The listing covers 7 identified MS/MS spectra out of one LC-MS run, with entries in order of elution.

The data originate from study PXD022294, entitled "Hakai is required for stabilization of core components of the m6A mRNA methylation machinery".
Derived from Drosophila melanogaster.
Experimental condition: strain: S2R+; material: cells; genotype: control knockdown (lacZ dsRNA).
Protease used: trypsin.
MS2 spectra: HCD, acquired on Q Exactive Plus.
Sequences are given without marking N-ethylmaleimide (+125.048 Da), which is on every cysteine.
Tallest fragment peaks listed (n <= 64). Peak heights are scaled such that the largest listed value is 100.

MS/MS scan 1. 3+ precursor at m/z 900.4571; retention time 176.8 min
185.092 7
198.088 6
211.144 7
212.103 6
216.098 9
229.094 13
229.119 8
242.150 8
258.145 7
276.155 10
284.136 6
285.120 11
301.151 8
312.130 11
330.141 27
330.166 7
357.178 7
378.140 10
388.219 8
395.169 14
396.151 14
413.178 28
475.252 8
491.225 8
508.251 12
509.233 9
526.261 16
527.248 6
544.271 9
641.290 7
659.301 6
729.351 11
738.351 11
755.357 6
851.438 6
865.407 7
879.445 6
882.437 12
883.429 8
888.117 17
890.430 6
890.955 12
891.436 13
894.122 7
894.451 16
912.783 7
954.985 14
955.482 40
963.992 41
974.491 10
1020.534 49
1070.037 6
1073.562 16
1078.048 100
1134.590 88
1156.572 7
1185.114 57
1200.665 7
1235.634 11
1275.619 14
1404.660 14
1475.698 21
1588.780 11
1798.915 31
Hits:
1. GGNTTLDLQPLLAESDVGNRELEEK picked at isotope +1	99%
Modifications: none; Elemental formula: C113H188N32O44; Monoisotopic mass: 2697.3457 Da
Explained peaks:
185.092 7 ?
198.088 6 internal NT-18
211.144 7 internal PL
212.103 6 ?
216.098 9 internal NT
229.094 13 b3
229.119 8 internal LD
242.150 8 internal LQ
258.145 7 y2-18
276.155 10 y2
284.136 6 ?
285.120 11 ?
301.151 8 ?
312.130 11 b4-18
330.141 27 b4
330.166 7 internal TLD
357.178 7 internal DLQ
378.140 10 ?
388.219 8 ?
395.169 14 ?
396.151 14 ?
413.178 28 b5-18
475.252 8 ?
491.225 8 ?
508.251 12 ?
509.233 9 ?
526.261 16 b6-18
527.248 6 b6-17
544.271 9 b6
641.290 7 b7-18
659.301 6 b7
729.351 11 y13-18(2+)
738.351 11 y13(2+)
755.357 6 b8-17
851.438 6 y15(2+)
865.407 7 ?
879.445 6 ?
882.437 12 b9-18
883.429 8 ?
888.117 17 ?
890.430 6 ?
890.955 12 y16-18(2+)
891.436 13 ?
894.122 7 parent-18(3+)
894.451 16 parent-17(3+)
912.783 7 ?
954.985 14 y17-18(2+)
955.482 40 y17-17(2+)
963.992 41 y17(2+)
974.491 10 y8
1020.534 49 y18(2+)
1070.037 6 ?
1073.562 16 y9
1078.048 100 y19(2+)
1134.590 88 y20(2+)
1156.572 7 ?
1185.114 57 y21(2+)
1200.665 7 ?
1235.634 11 y22(2+)
1275.619 14 y11
1404.660 14 y12
1475.698 21 y13
1588.780 11 y14
1798.915 31 y16

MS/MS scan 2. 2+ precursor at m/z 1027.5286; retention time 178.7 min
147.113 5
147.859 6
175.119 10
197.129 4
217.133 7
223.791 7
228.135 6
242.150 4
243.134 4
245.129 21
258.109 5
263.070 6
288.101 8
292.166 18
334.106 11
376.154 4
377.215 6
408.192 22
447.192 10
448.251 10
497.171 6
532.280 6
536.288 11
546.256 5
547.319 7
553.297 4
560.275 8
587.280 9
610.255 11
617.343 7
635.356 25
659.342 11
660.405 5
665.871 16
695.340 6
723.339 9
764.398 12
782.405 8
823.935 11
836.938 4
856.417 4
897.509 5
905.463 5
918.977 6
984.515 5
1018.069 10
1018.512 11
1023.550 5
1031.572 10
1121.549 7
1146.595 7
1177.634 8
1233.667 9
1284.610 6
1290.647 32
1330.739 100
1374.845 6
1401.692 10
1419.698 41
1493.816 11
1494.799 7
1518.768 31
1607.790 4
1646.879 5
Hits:
1. [Delta:H(2)C(2)]-FAYKVEGSDEEIIVATTR	85%
Modifications: an acetaldehyde adduct on the N-terminus; Monoisotopic mass: 2053.0368 Da; Mass error: +2.9 ppm
Explained peaks:
147.113 5 ?
147.859 6 ?
175.119 10 y1
197.129 4 ?
217.133 7 a2
223.791 7 ?
228.135 6 ?
242.150 4 ?
243.134 4 internal EI
245.129 21 b2
258.109 5 ?
263.070 6 ?
288.101 8 ?
292.166 18 internal YK
334.106 11 ?
376.154 4 ?
377.215 6 y3
408.192 22 b3
447.192 10 ?
448.251 10 y4
497.171 6 ?
532.280 6 ?
536.288 11 b4
546.256 5 ?
547.319 7 y5
553.297 4 ?
560.275 8 ?
587.280 9 ?
610.255 11 ?
617.343 7 b5-18
635.356 25 b5
659.342 11 ?
660.405 5 y6
665.871 16 ?
695.340 6 ?
723.339 9 ?
764.398 12 b6
782.405 8 ?
823.935 11 y15(2+)
836.938 4 ?
856.417 4 ?
897.509 5 ?
905.463 5 y16(2+)
918.977 6 ?
984.515 5 ?
1018.069 10 ?
1018.512 11 parent-18(2+)
1023.550 5 ?
1031.572 10 y9
1121.549 7 ?
1146.595 7 y10
1177.634 8 ?
1233.667 9 ?
1284.610 6 ?
1290.647 32 y12
1330.739 100 ?
1374.845 6 ?
1401.692 10 y13-18
1419.698 41 y13
1493.816 11 ?
1494.799 7 ?
1518.768 31 y14
1607.790 4 ?
1646.879 5 ?

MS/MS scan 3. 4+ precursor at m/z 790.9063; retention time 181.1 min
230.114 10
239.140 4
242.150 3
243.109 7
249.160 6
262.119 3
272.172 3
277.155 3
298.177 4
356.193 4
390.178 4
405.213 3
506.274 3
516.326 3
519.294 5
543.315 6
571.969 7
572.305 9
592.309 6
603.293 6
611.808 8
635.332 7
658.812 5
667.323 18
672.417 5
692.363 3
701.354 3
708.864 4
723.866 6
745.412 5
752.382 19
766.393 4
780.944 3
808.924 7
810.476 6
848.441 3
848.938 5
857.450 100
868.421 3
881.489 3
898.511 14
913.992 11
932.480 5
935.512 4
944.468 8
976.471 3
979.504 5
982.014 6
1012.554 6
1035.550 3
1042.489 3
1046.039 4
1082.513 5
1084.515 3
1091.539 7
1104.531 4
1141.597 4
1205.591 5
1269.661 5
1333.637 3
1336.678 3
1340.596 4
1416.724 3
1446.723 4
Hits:
1. TQQEKDTLFNQLPLSFGAENPEGVVNKR picked at isotope +1	99%
Modifications: none; Elemental formula: C138H219N39O46; Monoisotopic mass: 3158.5996 Da
Explained peaks:
230.114 10 b2
239.140 4 ?
242.150 3 internal QL
243.109 7 internal NQ
249.160 6 ?
262.119 3 internal FN
272.172 3 ?
277.155 3 ?
298.177 4 internal PLS
356.193 4 internal NQL
390.178 4 internal FNQ
405.213 3 internal LSFG
506.274 3 ?
516.326 3 y4
519.294 5 ?
543.315 6 ?
571.969 7 y16(3+)
572.305 9 y16(3+) 13C
592.309 6 ?
603.293 6 b10(2+)
611.808 8 ?
635.332 7 y12(2+)
658.812 5 b11-17(2+)
667.323 18 b11(2+)
672.417 5 y6
692.363 3 ?
701.354 3 ?
708.864 4 y13(2+)
723.866 6 b12(2+)
745.412 5 ?
752.382 19 y14(2+)
766.393 4 ?
780.944 3 ?
808.924 7 y15(2+)
810.476 6 ?
848.441 3 y16-18(2+)
848.938 5 y16-17(2+)
857.450 100 y16(2+)
868.421 3 ?
881.489 3 y8-17
898.511 14 y8
913.992 11 y17(2+)
932.480 5 ?
935.512 4 ?
944.468 8 b8
976.471 3 ?
979.504 5 ?
982.014 6 ?
1012.554 6 y9
1035.550 3 ?
1042.489 3 ?
1046.039 4 ?
1082.513 5 ?
1084.515 3 ?
1091.539 7 b9
1104.531 4 ?
1141.597 4 y10
1205.591 5 b10
1269.661 5 y12
1333.637 3 b11
1336.678 3 ?
1340.596 4 ?
1416.724 3 y13
1446.723 4 b12

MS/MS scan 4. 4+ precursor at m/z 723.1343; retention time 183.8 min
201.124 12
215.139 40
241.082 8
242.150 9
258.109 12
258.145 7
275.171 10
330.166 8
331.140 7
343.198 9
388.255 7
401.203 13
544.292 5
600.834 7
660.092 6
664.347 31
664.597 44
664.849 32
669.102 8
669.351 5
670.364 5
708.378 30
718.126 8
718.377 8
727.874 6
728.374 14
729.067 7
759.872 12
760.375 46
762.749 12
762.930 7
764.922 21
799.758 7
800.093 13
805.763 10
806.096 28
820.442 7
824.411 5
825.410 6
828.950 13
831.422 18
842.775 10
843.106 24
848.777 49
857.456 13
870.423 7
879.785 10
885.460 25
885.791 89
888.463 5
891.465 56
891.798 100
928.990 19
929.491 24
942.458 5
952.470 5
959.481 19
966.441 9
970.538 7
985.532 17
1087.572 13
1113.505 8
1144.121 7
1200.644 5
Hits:
1. TLQEETSKLAEQLSQLKQANEELQK picked at isotope +3	99%
Modifications: none; Elemental formula: C122H208N34O46; Monoisotopic mass: 2885.4982 Da
Explained peaks:
201.124 12 internal LS
215.139 40 b2
241.082 8 ?
242.150 9 internal LQ
258.109 12 internal QE
258.145 7 y2-17
275.171 10 y2
330.166 8 ?
331.140 7 ?
343.198 9 b3
388.255 7 y3
401.203 13 ?
544.292 5 y9(2+)
600.834 7 y10(2+)
660.092 6 ?
664.347 31 ?
664.597 44 ?
664.849 32 ?
669.102 8 ?
669.351 5 ?
670.364 5 ?
708.378 30 y12(2+)
718.126 8 parent-17(4+)
718.377 8 parent-17(4+) 13C
727.874 6 b13-17(2+)
728.374 14 b13-17(2+) 13C
729.067 7 y19(3+)
759.872 12 ?
760.375 46 ?
762.749 12 y20(3+)
762.930 7 ?
764.922 21 y13(2+)
799.758 7 ?
800.093 13 ?
805.763 10 y21(3+)
806.096 28 y21(3+) 13C
820.442 7 y14-17(2+)
824.411 5 ?
825.410 6 ?
828.950 13 y14(2+)
831.422 18 y7
842.775 10 ?
843.106 24 ?
848.777 49 y22(3+)
857.456 13 ?
870.423 7 ?
879.785 10 ?
885.460 25 ?
885.791 89 ?
888.463 5 ?
891.465 56 y23(3+)
891.798 100 y23(3+) 13C
928.990 19 y16(2+)
929.491 24 y16(2+) 13C
942.458 5 y8-17
952.470 5 ?
959.481 19 y8
966.441 9 ?
970.538 7 ?
985.532 17 y17(2+)
1087.572 13 y9
1113.505 8 ?
1144.121 7 ?
1200.644 5 ?

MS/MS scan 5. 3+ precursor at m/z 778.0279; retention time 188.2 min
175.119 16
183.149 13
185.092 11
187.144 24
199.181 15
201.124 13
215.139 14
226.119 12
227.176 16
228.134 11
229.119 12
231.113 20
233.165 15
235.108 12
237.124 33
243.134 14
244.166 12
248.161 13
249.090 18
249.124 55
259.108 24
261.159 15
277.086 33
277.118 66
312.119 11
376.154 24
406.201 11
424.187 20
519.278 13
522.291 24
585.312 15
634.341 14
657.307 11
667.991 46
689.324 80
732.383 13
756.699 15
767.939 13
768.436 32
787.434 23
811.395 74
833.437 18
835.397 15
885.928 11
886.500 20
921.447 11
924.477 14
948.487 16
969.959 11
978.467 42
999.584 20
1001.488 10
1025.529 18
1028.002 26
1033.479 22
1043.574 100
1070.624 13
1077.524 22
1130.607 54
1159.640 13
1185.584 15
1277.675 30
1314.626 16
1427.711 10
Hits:
1. M[Oxidation]EVNADDLLEMYEKGESITK picked at isotope +1	90%
Modifications: oxidation on M1; Elemental formula: C98H159N23O38S2; Monoisotopic mass: 2330.0658 Da
Explained peaks:
175.119 16 ?
183.149 13 ?
185.092 11 ?
187.144 24 ?
199.181 15 ?
201.124 13 ?
215.139 14 ?
226.119 12 ?
227.176 16 ?
228.134 11 ?
229.119 12 ?
231.113 20 ?
233.165 15 ?
235.108 12 ?
237.124 33 ?
243.134 14 ?
244.166 12 ?
248.161 13 y2
249.090 18 a2
249.124 55 ?
259.108 24 ?
261.159 15 ?
277.086 33 b2
277.118 66 ?
312.119 11 ?
376.154 24 b3
406.201 11 ?
424.187 20 ?
519.278 13 ?
522.291 24 ?
585.312 15 ?
634.341 14 y6
657.307 11 ?
667.991 46 ?
689.324 80 ?
732.383 13 ?
756.699 15 ?
767.939 13 ?
768.436 32 ?
787.434 23 ?
811.395 74 ?
833.437 18 ?
835.397 15 ?
885.928 11 y15(2+)
886.500 20 ?
921.447 11 y16(2+)
924.477 14 ?
948.487 16 ?
969.959 11 y17-17(2+)
978.467 42 y17(2+)
999.584 20 ?
1001.488 10 ?
1025.529 18 ?
1028.002 26 y18(2+)
1033.479 22 ?
1043.574 100 ?
1070.624 13 ?
1077.524 22 ?
1130.607 54 ?
1159.640 13 ?
1185.584 15 y10
1277.675 30 ?
1314.626 16 y11
1427.711 10 y12

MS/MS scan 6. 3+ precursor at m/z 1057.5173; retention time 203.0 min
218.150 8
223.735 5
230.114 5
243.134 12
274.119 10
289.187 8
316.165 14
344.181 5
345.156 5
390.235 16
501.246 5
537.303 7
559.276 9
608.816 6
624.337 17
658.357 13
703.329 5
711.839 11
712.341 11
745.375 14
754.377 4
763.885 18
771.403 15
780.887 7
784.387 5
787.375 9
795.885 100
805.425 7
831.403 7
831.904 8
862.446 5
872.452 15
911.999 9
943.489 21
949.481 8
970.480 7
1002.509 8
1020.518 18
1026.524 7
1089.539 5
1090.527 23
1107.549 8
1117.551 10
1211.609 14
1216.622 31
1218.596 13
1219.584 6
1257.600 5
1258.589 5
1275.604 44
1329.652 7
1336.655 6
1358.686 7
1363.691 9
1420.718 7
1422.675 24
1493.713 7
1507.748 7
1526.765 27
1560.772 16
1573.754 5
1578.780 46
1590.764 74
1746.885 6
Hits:
1. IETQSPAKDFVFGSAPAFGQM[Oxidation]ATFSFTAAK picked at isotope +2	99%
Modifications: oxidation on M21; Elemental formula: C145H214N34O44S; Monoisotopic mass: 3167.5274 Da
Explained peaks:
218.150 8 y2
223.735 5 ?
230.114 5 internal TQ
243.134 12 b2
274.119 10 ?
289.187 8 y3
316.165 14 internal PAF
344.181 5 b3
345.156 5 ?
390.235 16 y4
501.246 5 internal PAFGQ
537.303 7 y5
559.276 9 b5
608.816 6 b11(2+)
624.337 17 y6
658.357 13 internal PAKDFV
703.329 5 y13-17(2+)
711.839 11 y13(2+)
712.341 11 y13(2+) 13C
745.375 14 b14-18(2+)
754.377 4 b14(2+)
763.885 18 y15-64(2+)
771.403 15 y7
780.887 7 b15-18(2+)
784.387 5 ?
787.375 9 y15-17(2+)
795.885 100 y15(2+)
805.425 7 ?
831.403 7 y16(2+)
831.904 8 y16(2+) 13C
862.446 5 ?
872.452 15 y8
911.999 9 ?
943.489 21 y9
949.481 8 ?
970.480 7 b9
1002.509 8 ?
1020.518 18 ?
1026.524 7 y10-64
1089.539 5 ?
1090.527 23 y10
1107.549 8 ?
1117.551 10 b10
1211.609 14 y12-64
1216.622 31 b11
1218.596 13 ?
1219.584 6 ?
1257.600 5 y12-18
1258.589 5 y12-17
1275.604 44 y12
1329.652 7 ?
1336.655 6 ?
1358.686 7 ?
1363.691 9 b12
1420.718 7 b13
1422.675 24 y13
1493.713 7 y14
1507.748 7 b14
1526.765 27 y15-64
1560.772 16 b15-18
1573.754 5 ?
1578.780 46 b15
1590.764 74 y15
1746.885 6 b17

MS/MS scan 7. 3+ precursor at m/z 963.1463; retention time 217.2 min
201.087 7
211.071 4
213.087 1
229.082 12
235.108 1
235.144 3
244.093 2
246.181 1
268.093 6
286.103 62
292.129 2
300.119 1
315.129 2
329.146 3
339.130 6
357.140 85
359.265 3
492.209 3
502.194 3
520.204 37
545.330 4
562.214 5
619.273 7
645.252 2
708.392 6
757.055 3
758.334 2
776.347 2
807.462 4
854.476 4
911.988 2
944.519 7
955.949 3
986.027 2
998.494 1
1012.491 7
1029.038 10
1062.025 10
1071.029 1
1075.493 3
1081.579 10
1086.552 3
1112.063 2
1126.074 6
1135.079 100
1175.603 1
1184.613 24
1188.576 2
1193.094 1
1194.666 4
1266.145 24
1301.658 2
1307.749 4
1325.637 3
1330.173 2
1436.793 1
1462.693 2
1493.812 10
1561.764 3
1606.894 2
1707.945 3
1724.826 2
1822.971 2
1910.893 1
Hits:
1. [Acetyl]-DAGAYVPDSFDTLGELIHHVYGELVK	90%
Modifications: acetylation on the N-terminus; Elemental formula: C132H195N31O42; Monoisotopic mass: 2886.4076 Da; Mass error: +3.3 ppm
Explained peaks:
201.087 7 a2
211.071 4 b2-18
213.087 1 internal PD
229.082 12 b2
235.108 1 internal AY
235.144 3 ?
244.093 2 ?
246.181 1 y2
268.093 6 b3-18
286.103 62 b3
292.129 2 internal GAY
300.119 1 internal PDS
315.129 2 ?
329.146 3 a4
339.130 6 b4-18
357.140 85 b4
359.265 3 y3
492.209 3 a5
502.194 3 b5-18
520.204 37 b5
545.330 4 y5
562.214 5 internal PDSFD
619.273 7 b6
645.252 2 ?
708.392 6 y6
757.055 3 ?
758.334 2 ?
776.347 2 ?
807.462 4 y7
854.476 4 y15(2+)
911.988 2 y16(2+)
944.519 7 y8
955.949 3 ?
986.027 2 ?
998.494 1 ?
1012.491 7 ?
1029.038 10 y18(2+)
1062.025 10 ?
1071.029 1 ?
1075.493 3 ?
1081.579 10 y9
1086.552 3 y19(2+)
1112.063 2 ?
1126.074 6 y20-18(2+)
1135.079 100 y20(2+)
1175.603 1 y21-18(2+)
1184.613 24 y21(2+)
1188.576 2 ?
1193.094 1 ?
1194.666 4 y10
1266.145 24 y22(2+)
1301.658 2 y23(2+)
1307.749 4 y11
1325.637 3 ?
1330.173 2 y24(2+)
1436.793 1 y12
1462.693 2 ?
1493.812 10 y13
1561.764 3 ?
1606.894 2 y14
1707.945 3 y15
1724.826 2 ?
1822.971 2 y16
1910.893 1 ?